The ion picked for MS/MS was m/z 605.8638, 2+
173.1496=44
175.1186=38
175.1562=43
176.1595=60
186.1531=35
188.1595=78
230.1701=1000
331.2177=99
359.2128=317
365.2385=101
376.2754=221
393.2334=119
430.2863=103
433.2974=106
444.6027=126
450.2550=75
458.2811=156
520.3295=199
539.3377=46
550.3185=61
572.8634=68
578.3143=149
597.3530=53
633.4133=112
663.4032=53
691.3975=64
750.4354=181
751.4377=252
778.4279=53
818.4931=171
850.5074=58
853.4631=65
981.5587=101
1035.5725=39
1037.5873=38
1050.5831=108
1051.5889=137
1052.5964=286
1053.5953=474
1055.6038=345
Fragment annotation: 376.2754 y1 +K[+229.1629], 433.2974 y2 +G, 520.3295 y3 +S, 633.4133 y4 +L, 818.4931 y6 +GQ, 393.2334 b1 +[+229.1629]-Y, 450.2550 b2 +G, 578.3143 b3 +Q, 691.3975 b4 +L, 778.4279 b5 +S, 365.2385 a1, 550.3185 a3, 663.4032 a4, 750.4354 a5, 597.3530 precursor-NH3 2+, 230.1701 cleaved tag
ID: [+229.1629]-YGQLSGK[+229.1629]
Assignment confidence: confident
Calculated mass: 1209.7123 Da
Precursor error: +0.6 ppm
Matched intensity: 47%
Bonds covered: 6 of 6
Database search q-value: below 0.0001
Observed mass: 1209.713 Da

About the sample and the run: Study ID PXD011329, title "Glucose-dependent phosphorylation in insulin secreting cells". The sample comes from Rattus norvegicus. Sample conditions: strain: INS-1E; material: cell lysate; medium: Krebs-Ringer bicarbonate HEPES buffer; multiplexed conditions: high glucose 16.7 mM and low glucose 2.5 mM at 5, 30 and 60 min. Digestion: trypsin. MS instrument: LTQ Orbitrap Elite.